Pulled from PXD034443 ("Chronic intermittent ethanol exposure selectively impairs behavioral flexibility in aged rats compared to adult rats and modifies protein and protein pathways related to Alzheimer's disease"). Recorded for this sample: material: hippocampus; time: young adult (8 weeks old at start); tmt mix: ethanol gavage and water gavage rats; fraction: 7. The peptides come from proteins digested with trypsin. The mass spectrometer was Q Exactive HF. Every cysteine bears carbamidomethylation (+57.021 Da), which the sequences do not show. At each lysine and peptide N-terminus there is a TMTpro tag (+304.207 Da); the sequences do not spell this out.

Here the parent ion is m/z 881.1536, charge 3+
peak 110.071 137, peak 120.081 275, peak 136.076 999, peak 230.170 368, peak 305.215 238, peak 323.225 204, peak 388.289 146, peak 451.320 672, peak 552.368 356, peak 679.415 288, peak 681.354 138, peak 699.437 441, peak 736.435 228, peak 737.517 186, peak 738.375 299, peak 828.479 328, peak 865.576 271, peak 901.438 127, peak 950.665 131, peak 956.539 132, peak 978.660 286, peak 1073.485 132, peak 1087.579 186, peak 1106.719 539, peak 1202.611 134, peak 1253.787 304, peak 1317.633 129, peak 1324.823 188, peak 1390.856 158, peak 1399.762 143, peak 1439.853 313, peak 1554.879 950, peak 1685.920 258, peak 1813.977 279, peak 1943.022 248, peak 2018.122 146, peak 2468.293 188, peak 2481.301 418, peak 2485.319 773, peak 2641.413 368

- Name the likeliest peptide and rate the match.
  KQIQFADDMQEFTK
Conf.: 99%
Not ruled out: none

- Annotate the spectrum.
  1554.879 (b8), 451.320 (y1), 1106.719 (b4), 699.437 (y3), 552.368 (y2), 828.479 (y4), 1439.853 (b7), 1253.787 (b5), 978.660 (b3), 1813.977 (b10), 120.081 (immonium F), 865.576 (b2), 1685.920 (b9), 1943.022 (b11), 305.215 (intact tag), 1324.823 (b6), 1087.579 (y6), 737.517 (b1), 1202.611 (y7), 956.539 (y5), 950.665 (a3), 1317.633 (y8)

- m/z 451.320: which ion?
  mz=451.320; ion=y1; description=the last residue (K), charge 1+

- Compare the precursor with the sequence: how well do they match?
  Calculated m/z: 881.1540; error: -0.5 ppm.

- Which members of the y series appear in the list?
  y1, y2, y3, y4, y5, y6, y7 and y8.

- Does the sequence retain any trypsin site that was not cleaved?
  The number of missed sites is 1: after K1.